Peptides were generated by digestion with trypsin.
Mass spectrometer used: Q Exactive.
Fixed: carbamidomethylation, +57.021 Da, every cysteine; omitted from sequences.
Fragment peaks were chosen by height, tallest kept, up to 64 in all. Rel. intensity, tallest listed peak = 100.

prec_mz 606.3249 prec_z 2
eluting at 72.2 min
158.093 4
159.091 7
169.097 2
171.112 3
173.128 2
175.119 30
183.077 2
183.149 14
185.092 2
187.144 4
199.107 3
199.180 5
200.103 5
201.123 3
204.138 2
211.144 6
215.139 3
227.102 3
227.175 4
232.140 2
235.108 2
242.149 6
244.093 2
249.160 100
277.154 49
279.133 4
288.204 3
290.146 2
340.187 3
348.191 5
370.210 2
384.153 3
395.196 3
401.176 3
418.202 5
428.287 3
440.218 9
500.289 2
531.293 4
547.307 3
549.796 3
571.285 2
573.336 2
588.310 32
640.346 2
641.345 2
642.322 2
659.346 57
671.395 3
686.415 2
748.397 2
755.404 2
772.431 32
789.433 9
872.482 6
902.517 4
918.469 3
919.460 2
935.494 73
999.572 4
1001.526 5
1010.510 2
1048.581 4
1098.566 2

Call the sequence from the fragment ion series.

The precursor ion at m/z 606.3249 carries charge 2+, so its neutral mass is 1210.635 Da.

y series | from C-terminus | start H2O + H+ (19.018):
y1 175.119: +156.101 = R
y2 290.146: +115.027 = D
y3 418.202: +128.056 = Q
y4 531.293: +113.091 = L/I
y5 588.310: +57.017 = G
y6 659.346: +71.036 = A
y7 772.431: +113.085 = L/I
y8 935.494: +163.063 = Y
y9 1048.581: +113.087 = L/I
What is left from the last y ion to MH+: 163.06 = Y

Starting from a proton (1.007), the b series reads from the N-terminus:
b2 277.154: +276.147 = a gap, perhaps L/I + Y
b3 440.218: +163.064 = Y

This spectrum was matched to YIYLAGLQDR, which has a computed mass of 1210.635 Da. Caveat: nothing in these steps tells L from I.

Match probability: 99%
Peak annotations: 158.093 y1-NH3; 171.112 internal GL; 175.119 y1; 242.149 internal LQ; 244.093 internal QD; 249.160 a2; 277.154 b2; 290.146 y2; 348.191 internal YLA; 370.210 internal AGLQ; 401.176 y3-NH3; 418.202 y3; 440.218 b3; 531.293 y4; 571.285 y5-NH3; 588.310 y5; 642.322 y6-NH3; 659.346 y6; 755.404 y7-NH3; 772.431 y7; 918.469 y8-NH3; 935.494 y8; 1048.581 y9